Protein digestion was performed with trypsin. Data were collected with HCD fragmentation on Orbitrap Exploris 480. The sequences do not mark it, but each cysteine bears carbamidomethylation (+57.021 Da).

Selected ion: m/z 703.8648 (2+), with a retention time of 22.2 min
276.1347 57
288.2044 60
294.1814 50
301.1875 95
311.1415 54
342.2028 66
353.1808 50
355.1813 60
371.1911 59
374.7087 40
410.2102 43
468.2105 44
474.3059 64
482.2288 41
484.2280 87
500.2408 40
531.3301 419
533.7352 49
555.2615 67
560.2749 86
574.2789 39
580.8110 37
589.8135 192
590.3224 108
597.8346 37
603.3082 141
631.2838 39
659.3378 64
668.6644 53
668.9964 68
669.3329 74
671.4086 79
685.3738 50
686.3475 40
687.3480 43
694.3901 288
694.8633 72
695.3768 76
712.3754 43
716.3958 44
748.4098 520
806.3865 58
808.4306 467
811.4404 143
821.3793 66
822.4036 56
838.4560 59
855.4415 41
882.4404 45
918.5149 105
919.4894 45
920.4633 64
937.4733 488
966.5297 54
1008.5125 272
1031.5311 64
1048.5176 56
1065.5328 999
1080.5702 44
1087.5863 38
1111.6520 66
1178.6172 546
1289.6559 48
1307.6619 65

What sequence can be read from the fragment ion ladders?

For precursor m/z 703.8648 and charge 2+: neutral mass 1405.715 Da.

y series | from C-terminus | start H2O + H+ (19.018):
y2 288.2044: +269.1866 = a gap, perhaps L/I + R
y4 474.3059: +186.1015 = a gap, perhaps S + V
y5 531.3301: +57.0242 = G
y6 694.3901: +163.0600 = Y
y7 808.4306: +114.0405 = N
y8 937.4733: +129.0427 = E
y9 1008.5125: +71.0392 = A
y10 1065.5328: +57.0203 = G
y11 1178.6172: +113.0844 = L/I
y12 1307.6619: +129.0447 = E
Gap from the last y ion to MH+: 99.06 = V

Partial sequence: VELGAENYG<186.1015><269.1866>. L is written for L/I.

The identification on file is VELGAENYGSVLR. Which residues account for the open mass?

186.1015 = SV (calculated 186.100)
269.1866 = LR (calculated 269.185)
Its calculated mass is 1405.720 Da, and the precursor gives 1405.715.

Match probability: 99%
Marked peaks: 288.2044 (y2) | 342.2028 (b3) | 371.1911 (internal-ELGA) | 474.3059 (y4) | 531.3301 (y5) | 580.8110 (y11-H2O²⁺) | 589.8135 (y11²⁺) | 694.3901 (y6) | 694.8633 (parent-H2O²⁺) | 808.4306 (y7) | 937.4733 (y8) | 1008.5125 (y9) | 1048.5176 (y10-NH3) | 1065.5328 (y10) | 1178.6172 (y11) | 1289.6559 (y12-H2O) | 1307.6619 (y12)